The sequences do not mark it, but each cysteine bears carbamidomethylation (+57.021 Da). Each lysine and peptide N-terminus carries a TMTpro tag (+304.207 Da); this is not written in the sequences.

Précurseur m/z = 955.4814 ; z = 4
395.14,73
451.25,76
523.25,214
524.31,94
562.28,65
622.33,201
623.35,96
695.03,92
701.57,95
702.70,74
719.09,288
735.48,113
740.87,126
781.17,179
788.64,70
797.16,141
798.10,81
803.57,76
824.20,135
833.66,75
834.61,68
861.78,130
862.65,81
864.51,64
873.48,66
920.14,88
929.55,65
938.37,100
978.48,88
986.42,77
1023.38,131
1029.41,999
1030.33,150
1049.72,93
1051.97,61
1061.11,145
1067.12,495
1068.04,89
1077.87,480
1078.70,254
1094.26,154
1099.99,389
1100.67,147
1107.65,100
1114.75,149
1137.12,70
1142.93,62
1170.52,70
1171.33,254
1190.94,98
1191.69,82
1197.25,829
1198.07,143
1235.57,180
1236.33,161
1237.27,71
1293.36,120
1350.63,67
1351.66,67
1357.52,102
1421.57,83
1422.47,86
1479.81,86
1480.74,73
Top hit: LGLLTSDADCEIEKWEDQENEIVQYGR
Confidence in the match: secure
Calculated mass: 3817.8966 Da
Cleavages seen: 11 of 26
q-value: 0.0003
From protein: Alpha-catulin (CTNNAL1, Q9UBT7)
Location: 572-598
Measured neutral mass: 3817.896 Da
Order taken from the database: L1-L4, T5-E13, W15-D17, Y25-R27
Interpreted peaks: 395.14 (y(3)), 523.25 (y(4)), 524.31 (y(4) 13C), 622.33 (y(5)), 623.35 (y(5) 13C), 701.57 (b(4)), 735.48 (y(6)), 833.66 (y(13)(2+)), 861.78 (b(13)(2+)), 864.51 (y(7)), 978.48 (y(8)), 1049.72 (y(14)(2+)), 1077.87 (b(14)(2+)), 1107.65 (y(9)), 1235.57 (y(10)), 1421.57 (b(19)(2+)), 1479.81 (b(11) or y(12))

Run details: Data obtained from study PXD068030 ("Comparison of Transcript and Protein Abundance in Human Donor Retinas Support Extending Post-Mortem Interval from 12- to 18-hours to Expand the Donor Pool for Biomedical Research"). Sample origin: Homo sapiens. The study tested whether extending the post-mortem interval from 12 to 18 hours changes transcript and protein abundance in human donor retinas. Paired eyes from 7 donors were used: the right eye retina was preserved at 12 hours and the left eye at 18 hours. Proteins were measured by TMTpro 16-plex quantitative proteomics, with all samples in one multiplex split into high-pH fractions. Sample details: material: retina (macular punch inferior to fovea); mixed in multiplex: post-mortem interval 12 h and 18 h, 7 donors; fraction: high pH fraction 23% acetonitrile. Protein cleavage by trypsin. Which instrument and fragmentation? Orbitrap Eclipse and CID. Fragments were measured at unit resolution, so match them within 0.5 m/z.